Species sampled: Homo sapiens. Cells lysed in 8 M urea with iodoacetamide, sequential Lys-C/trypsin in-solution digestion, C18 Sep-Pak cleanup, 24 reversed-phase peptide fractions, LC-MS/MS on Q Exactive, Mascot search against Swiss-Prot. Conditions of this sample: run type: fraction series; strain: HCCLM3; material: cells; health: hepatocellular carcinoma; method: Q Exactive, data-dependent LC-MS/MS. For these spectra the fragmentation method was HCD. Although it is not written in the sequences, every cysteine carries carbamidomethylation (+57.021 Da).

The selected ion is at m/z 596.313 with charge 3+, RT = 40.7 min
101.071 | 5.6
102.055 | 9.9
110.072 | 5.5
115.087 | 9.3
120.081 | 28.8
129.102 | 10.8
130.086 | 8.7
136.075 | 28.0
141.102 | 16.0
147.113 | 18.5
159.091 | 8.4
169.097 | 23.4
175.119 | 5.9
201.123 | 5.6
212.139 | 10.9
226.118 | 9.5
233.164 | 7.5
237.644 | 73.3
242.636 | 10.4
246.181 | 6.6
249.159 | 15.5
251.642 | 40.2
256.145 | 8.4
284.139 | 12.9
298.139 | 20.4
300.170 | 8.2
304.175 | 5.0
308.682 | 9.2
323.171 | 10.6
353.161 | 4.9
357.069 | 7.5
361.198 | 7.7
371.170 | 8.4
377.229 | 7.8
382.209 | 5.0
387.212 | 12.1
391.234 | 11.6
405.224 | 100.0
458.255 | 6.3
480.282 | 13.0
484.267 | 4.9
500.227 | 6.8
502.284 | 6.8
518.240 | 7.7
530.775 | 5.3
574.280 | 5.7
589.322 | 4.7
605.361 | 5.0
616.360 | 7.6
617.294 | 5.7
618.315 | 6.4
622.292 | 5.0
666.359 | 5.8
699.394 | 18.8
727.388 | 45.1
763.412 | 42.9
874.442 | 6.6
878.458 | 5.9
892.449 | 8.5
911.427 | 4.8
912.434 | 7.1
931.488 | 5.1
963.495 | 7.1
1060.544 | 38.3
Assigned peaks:
147.113  y1
246.181  y2
480.282  y4
666.359  y5
763.412  y6
382.209  y6++
892.449  y7
963.495  y8
1060.544  y9
530.775  y9++
304.175  b2
405.224  b3
251.642  b4++
300.170  b5++
727.388  b6
129.102  y1-H2O
130.086  y1-NH3
874.442  y7-H2O
387.212  b3-H2O
484.267  b4-H2O
242.636  b4-H2O++
878.458  b8-NH3
377.229  a3
699.394  a6
141.102  internal PA-CO
169.097  internal PA
226.118  internal PQ
256.145  internal PW-CO
284.139  internal PW
298.139  internal PAE
323.171  internal PPQ
353.161  internal PWS-H2O
371.170  internal PWS
518.240  internal PWSF
101.071  Imm-Q
102.055  Imm-E
120.081  Imm-F
159.091  Imm-W
ID: RFTPPQPAEPWSFVK [near certain]
Calculated monoisotopic mass: 1785.9202 Da; Explained intensity: 69%; Protein: Liver carboxylesterase 1 (CES1, P23141); Residues: 64-78; Organism: Homo sapiens; Precursor neutral mass: 1785.917 Da